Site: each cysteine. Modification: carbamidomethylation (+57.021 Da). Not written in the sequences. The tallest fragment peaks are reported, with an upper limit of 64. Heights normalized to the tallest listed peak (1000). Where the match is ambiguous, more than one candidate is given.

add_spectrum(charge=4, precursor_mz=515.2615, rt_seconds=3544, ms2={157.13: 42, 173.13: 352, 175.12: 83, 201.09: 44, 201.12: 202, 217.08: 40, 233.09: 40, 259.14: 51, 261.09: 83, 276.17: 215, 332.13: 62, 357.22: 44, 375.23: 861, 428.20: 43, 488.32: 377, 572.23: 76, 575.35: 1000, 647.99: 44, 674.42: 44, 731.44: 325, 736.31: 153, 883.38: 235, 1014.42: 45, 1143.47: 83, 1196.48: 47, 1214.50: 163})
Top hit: SEKFDEFMEALGVSLVTR
How sure: 99%
Mods: none
Elemental formula: C91H144N22O30S
Theoretical neutral mass: 2057.0139 Da
Mass error: +1.4 ppm
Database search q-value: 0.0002
Measured neutral mass: 2057.017 Da
Residues whose order the peaks leave open: S1-E2, K3-E6
What each peak is: 173.13 is SL-CO internal, 175.12 is y1, 201.09 is EA internal, 201.12 is SL internal, 217.08 is b2, 233.09 is ME-CO internal, 259.14 is y2-NH3, 261.09 is ME internal, 276.17 is y2, 332.13 is MEA internal, 375.23 is y3, 488.32 is y4, 572.23 is b9++, 575.35 is y5, 674.42 is y6, 731.44 is y7, 736.31 is b6, 883.38 is b7, 1014.42 is b8, 1143.47 is b9, 1196.48 is b10-H2O, 1214.50 is b10

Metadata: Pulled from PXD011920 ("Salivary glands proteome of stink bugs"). Sample details: material: salivary glands (mature females); extract: soluble protein, trypsin digest. Proteolysis was carried out with trypsin. MS instrument: Q Exactive Plus.